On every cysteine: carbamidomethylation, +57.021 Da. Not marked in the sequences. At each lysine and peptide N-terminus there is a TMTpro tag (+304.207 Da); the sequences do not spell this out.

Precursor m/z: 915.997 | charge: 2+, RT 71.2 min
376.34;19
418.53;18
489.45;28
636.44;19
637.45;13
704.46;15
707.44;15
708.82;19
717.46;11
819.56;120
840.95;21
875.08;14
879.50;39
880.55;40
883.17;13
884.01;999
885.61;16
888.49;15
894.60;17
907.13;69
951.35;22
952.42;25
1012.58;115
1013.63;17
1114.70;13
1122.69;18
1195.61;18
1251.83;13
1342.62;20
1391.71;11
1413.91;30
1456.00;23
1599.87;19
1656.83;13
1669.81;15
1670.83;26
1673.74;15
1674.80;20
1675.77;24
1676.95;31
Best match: LSAQDPVVAVAEDGR
ID confidence: 0.90
Modified residues: only the fixed ones; Elemental formula: C72[13C]7H132N20[15N]2O27; Calculated monoisotopic mass: 1829.9808 Da; Explained intensity: 18%; From protein: Solute carrier family 38 member 10 (SLC38A10, Q9HBR0); Location: 428-442; Species: Homo sapiens; Measured neutral mass: 1829.979 Da; Stretches of unproven order: S2-D5, P6-V8, A9-R15
Peak identities:
376.34;19 unassigned
418.53;18 unassigned
489.45;28 unassigned
636.44;19 unassigned
637.45;13 unassigned
704.46;15 unassigned
707.44;15 unassigned
708.82;19 unassigned
717.46;11 unassigned
819.56;120 b5+
840.95;21 unassigned
875.08;14 unassigned
879.50;39 unassigned
880.55;40 unassigned
883.17;13 unassigned
884.01;999 unassigned
885.61;16 unassigned
888.49;15 unassigned
894.60;17 unassigned
907.13;69 prec-H2O++
951.35;22 unassigned
952.42;25 unassigned
1012.58;115 y10+
1013.63;17 y10+ iso1
1114.70;13 b8+
1122.69;18 unassigned
1195.61;18 unassigned
1251.83;13 unassigned
1342.62;20 unassigned
1391.71;11 unassigned
1413.91;30 y14+
1456.00;23 unassigned
1599.87;19 unassigned
1656.83;13 unassigned
1669.81;15 unassigned
1670.83;26 unassigned
1673.74;15 unassigned
1674.80;20 unassigned
1675.77;24 unassigned
1676.95;31 unassigned

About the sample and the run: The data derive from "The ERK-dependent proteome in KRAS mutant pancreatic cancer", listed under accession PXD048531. Organism of origin: Homo sapiens. Enzyme used for proteolysis: trypsin. Tandem mass spectra were obtained on Orbitrap Fusion Lumos by means of CID fragmentation. Fragment m/z values are accurate only to about 0.5.